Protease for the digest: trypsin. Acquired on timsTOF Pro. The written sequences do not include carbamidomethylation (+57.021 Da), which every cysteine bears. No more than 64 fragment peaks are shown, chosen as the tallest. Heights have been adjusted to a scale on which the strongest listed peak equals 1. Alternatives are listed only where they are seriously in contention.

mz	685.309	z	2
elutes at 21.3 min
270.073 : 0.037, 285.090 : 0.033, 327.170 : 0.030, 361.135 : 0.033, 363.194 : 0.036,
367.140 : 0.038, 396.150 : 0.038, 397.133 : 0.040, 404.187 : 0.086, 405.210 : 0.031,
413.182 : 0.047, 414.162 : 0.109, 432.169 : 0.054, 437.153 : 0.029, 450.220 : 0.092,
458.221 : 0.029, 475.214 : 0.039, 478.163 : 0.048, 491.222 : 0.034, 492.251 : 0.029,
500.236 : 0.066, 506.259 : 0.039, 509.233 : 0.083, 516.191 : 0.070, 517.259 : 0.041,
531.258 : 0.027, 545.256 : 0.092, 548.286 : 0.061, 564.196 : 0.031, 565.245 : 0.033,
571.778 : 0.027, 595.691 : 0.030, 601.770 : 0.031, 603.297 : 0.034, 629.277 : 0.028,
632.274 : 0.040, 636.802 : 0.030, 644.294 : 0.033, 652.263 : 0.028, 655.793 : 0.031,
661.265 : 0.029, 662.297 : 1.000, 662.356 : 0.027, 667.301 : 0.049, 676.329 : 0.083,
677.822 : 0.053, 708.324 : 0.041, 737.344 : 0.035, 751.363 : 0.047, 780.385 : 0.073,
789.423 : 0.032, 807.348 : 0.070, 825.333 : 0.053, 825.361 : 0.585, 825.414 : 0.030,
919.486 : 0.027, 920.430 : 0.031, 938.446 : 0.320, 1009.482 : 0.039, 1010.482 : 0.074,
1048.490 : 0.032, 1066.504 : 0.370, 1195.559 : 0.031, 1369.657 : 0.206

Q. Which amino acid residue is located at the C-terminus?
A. That is lysine (K).

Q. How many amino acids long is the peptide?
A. The peptide has 13 residues.

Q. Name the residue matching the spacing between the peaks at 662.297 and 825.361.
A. Delta = 163.064; match: tyrosine (Y) (residue mass 163.063).

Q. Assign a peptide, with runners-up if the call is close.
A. SSEGALYPDSSEK, 99%

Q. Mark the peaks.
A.
ion	m/z
y4	450.220
y5 +D	565.245
y6 +P	662.297
y7 +Y	825.361
y7^2	413.182
y8 +L	938.446
y9 +A	1009.482
y10 +G	1066.504
y11 +E	1195.559
b4	361.135
b5 +A	432.169
b6 +L	545.256
b7 +Y	708.324
y6-H2O	644.294
y7-H2O	807.348
y8-H2O	920.430
y10-H2O	1048.490
b5-H2O	414.162
a6	517.259
int. GALY	405.210
int. PDSSE	516.191